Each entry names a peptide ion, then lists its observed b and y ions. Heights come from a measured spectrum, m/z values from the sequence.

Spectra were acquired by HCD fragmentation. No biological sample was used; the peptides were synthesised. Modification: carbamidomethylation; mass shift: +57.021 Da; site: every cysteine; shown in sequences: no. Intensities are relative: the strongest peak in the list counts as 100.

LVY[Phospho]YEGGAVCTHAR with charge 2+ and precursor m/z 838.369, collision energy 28
175.119	15	y1
213.160	28	b2
246.156	7	y2
383.215	15	y3
456.189	92	b3
484.263	8	y4
619.253	20	b4
644.293	40	y5
732.292	40	y12²⁺
743.362	25	y6
748.295	15	b5
781.827	16	y13²⁺
814.399	8	y7
871.420	24	y8
928.442	100	y9
933.375	5	b8
1032.444	7	b9
1057.484	46	y10
1220.548	52	y11
1463.577	32	y12

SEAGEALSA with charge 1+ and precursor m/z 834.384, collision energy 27
177.087	9	y2
217.082	13	b2
288.119	26	b3
290.171	4	y3
345.140	16	b4
361.208	7	y4
474.183	41	b5
490.251	3	y5
545.220	100	b6
547.272	4	y6
618.309	12	y7
658.304	66	b7
745.336	29	b8

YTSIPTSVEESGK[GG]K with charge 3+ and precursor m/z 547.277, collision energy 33
147.113	14	y1
265.118	43	b2
352.150	11	b3
389.251	24	y2
446.272	45	y3
533.304	84	y4
588.299	100	y10²⁺
662.347	65	y5
663.335	15	b6
791.389	94	y6
890.458	30	y7
977.490	63	y8
978.478	23	b9
1078.537	29	y9
1175.590	38	y10

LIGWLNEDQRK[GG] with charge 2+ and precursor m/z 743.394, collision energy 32
227.175	25	b2
261.156	6	y1
284.197	16	b3
417.257	6	y2
470.276	14	b4
508.760	7	y7²⁺
545.315	52	y3
583.360	4	b5
601.799	4	y8²⁺
630.310	8	y9²⁺
660.342	27	y4
686.852	4	y10²⁺
789.385	28	y5
903.428	100	y6
1016.512	91	y7
1202.591	14	y8
1259.613	91	y9
1372.697	3	y10

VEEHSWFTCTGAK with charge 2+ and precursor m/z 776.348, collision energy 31
147.113	30	y1
218.150	16	y2
229.118	33	b2
275.171	27	y3
358.161	5	b3
376.219	27	y4
495.220	36	b4
508.727	2	b8²⁺
536.250	29	y5
582.252	35	b5
597.772	59	y10²⁺
637.297	47	y6
662.293	31	y11²⁺
726.814	16	y12²⁺
768.331	36	b6
784.366	59	y7
915.400	12	b7
970.445	63	y8
1016.447	5	b8
1057.477	100	y9
1194.536	16	y10
1277.526	2	b10
1323.579	11	y11
1334.547	3	b11
1405.584	6	b12
1452.621	2	y12

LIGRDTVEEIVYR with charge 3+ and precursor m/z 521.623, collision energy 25
175.119	3	y1
219.129	1	y3²⁺
227.175	8	b2
275.671	4	y4²⁺
328.690	1	b6²⁺
338.182	16	y2
378.224	2	b7²⁺
404.714	2	y6²⁺
437.251	29	y3
442.745	6	b8²⁺
507.267	11	b9²⁺
550.335	18	y4
563.809	1	b10²⁺
656.373	7	b6
668.846	100	y11²⁺
679.377	22	y5
725.388	27	y12²⁺
755.441	15	b7
808.420	23	y6
884.484	9	b8
1013.526	16	b9
1126.610	2	b10

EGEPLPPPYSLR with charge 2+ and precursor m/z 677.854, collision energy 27
187.071	3	b2
316.114	7	b3
366.706	2	y6²⁺
413.167	3	b4
415.232	94	y7²⁺
471.774	1	y8²⁺
520.300	20	y9²⁺
526.251	20	b5
623.304	2	b6
635.351	3	y5
732.404	11	y6
829.457	100	y7
942.541	4	y8
1039.594	17	y9

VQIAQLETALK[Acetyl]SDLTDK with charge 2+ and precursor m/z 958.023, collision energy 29
147.113	5	y1
228.134	100	b2
262.140	10	y2
341.218	40	b3
363.187	12	y3
412.255	17	b4
476.271	10	y4
540.314	5	b5
591.298	4	y5
653.398	11	b6
678.330	33	y6
782.441	4	b7
848.436	24	y7
961.520	24	y8
1032.557	16	y9
1133.605	34	y10
1262.647	33	y11
1375.731	28	y12
1503.790	14	y13
1574.827	19	y14

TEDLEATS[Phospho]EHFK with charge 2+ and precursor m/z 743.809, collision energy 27
147.113	22	y1
231.098	47	b2
294.181	16	y2
346.124	100	b3
459.209	17	b4
571.250	6	y9²⁺
588.251	32	b5
628.763	21	y10²⁺
659.288	15	b6
727.281	19	y5
828.329	16	y6
899.366	53	y7
1028.408	30	y8
1141.493	21	y9
1256.520	29	y10

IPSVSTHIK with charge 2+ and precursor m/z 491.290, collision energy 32
147.113	6	y1
211.144	6	b2
260.197	4	y2
298.176	1	b3
361.695	3	b7²⁺
386.222	1	y7²⁺
397.256	5	y3
434.748	100	y8²⁺
498.303	3	y4
585.336	17	y5
684.404	17	y6
722.383	8	b7
771.436	46	y7
868.489	21	y8

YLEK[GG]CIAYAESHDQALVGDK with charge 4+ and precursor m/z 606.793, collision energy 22
147.113	1	y1
277.155	13	b2
319.161	3	y3
404.687	5	b5²⁺
406.197	3	b3
418.230	3	y4
461.229	11	b6²⁺
478.228	10	y13³⁺
491.751	2	y9²⁺
496.747	19	b7²⁺
501.907	6	y14³⁺
531.314	1	y5
535.267	6	y10²⁺
578.279	6	b8²⁺
592.946	3	y16³⁺
599.789	12	y11²⁺
608.274	1	b14³⁺
613.797	1	b9²⁺
631.953	1	b15³⁺
635.307	44	y12²⁺
648.335	2	b4
673.658	6	y17³⁺
716.672	34	y18³⁺
716.839	100	y13²⁺
752.357	69	y14²⁺
754.367	11	y19³⁺
808.366	9	b5
808.899	10	y15²⁺
845.436	1	y8
888.915	3	y16²⁺
921.450	5	b6
947.425	1	b15²⁺
992.487	7	b7
1069.527	1	y10

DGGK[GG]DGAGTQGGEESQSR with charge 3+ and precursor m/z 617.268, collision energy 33
173.056	8	b2
175.119	4	y1
230.077	3	b3
262.151	9	y2
390.210	8	y3
396.678	2	y7²⁺
425.188	2	y8²⁺
437.188	4	b9²⁺
472.215	10	b4
477.242	34	y4
489.218	2	y9²⁺
501.218	1	b10²⁺
529.729	2	b11²⁺
587.242	9	b5
606.284	38	y5
644.263	4	b6
687.282	1	b14²⁺
715.301	12	b7
735.327	16	y6
772.322	10	b8
792.348	33	y7
810.864	1	y15²⁺
838.343	2	b17²⁺
839.375	1	y16²⁺
849.370	100	y8
873.370	7	b9
977.428	13	y9
1001.428	2	b10
1078.476	1	y10
1135.497	1	y11

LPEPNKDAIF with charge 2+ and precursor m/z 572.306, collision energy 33
166.086	68	y1
211.144	28	b2
279.170	9	y2
340.192	29	b6²⁺
397.706	6	b7²⁺
402.716	13	y7²⁺
433.224	28	b8²⁺
489.766	4	b9²⁺
515.764	25	y9²⁺
593.329	8	y5
679.377	6	b6
794.404	6	b7
804.425	100	y7
865.441	58	b8
933.468	12	y8
978.525	16	b9
1030.520	7	y9